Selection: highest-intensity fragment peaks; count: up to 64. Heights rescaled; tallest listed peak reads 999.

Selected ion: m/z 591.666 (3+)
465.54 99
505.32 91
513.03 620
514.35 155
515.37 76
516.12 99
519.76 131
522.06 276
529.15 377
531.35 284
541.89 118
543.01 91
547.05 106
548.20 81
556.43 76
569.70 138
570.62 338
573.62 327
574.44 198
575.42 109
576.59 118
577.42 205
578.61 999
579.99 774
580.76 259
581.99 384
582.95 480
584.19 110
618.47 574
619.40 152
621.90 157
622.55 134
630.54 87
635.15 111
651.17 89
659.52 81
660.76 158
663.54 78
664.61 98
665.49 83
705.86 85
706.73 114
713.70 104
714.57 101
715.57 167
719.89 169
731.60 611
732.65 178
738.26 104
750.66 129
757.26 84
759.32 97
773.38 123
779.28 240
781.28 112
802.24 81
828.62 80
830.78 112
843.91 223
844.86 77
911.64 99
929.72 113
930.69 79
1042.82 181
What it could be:
* LGPVQVAYTLLSPASEK, probability 99%
Molecular formula: C81H133N19O25
Calculated monoisotopic mass: 1771.9720 Da
Share of listed intensity explained: 36%
Backbone bonds with an ion: 7 of 16
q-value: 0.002
Protein's organism: Selaginella moellendorffii
Identified fragments:
465.54 99 b9++
505.32 91 ?
513.03 620 b10-H2O++
514.35 155 ?
515.37 76 ?
516.12 99 ?
519.76 131 ?
522.06 276 b10++
529.15 377 ?
531.35 284 y5
541.89 118 ?
543.01 91 ?
547.05 106 ?
548.20 81 ?
556.43 76 ?
569.70 138 ?
570.62 338 ?
573.62 327 ?
574.44 198 ?
575.42 109 ?
576.59 118 ?
577.42 205 ?
578.61 999 b11++
579.99 774 ?
580.76 259 ?
581.99 384 ?
582.95 480 ?
584.19 110 ?
618.47 574 y6
619.40 152 y6 13C
621.90 157 ?
622.55 134 ?
630.54 87 ?
635.15 111 ?
651.17 89 ?
659.52 81 ?
660.76 158 ?
663.54 78 ?
664.61 98 ?
665.49 83 ?
705.86 85 ?
706.73 114 ?
713.70 104 ?
714.57 101 ?
715.57 167 ?
719.89 169 ?
731.60 611 y7
732.65 178 y7 13C
738.26 104 ?
750.66 129 ?
757.26 84 ?
759.32 97 ?
773.38 123 ?
779.28 240 ?
781.28 112 ?
802.24 81 y15++
828.62 80 b8
830.78 112 y16++
843.91 223 ?
844.86 77 ?
911.64 99 ?
929.72 113 b9
930.69 79 b9 13C
1042.82 181 b10

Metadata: The sample was prepared from Selaginella moellendorffii. Recorded for this sample: run type: fraction series; material: green tissue; extract: native protein extract, size exclusion chromatography; fraction: SEC fraction 26. Protease for the digest: trypsin. Measured on Orbitrap Fusion Lumos. Low-resolution MS/MS; allow 0.5 m/z on fragment masses.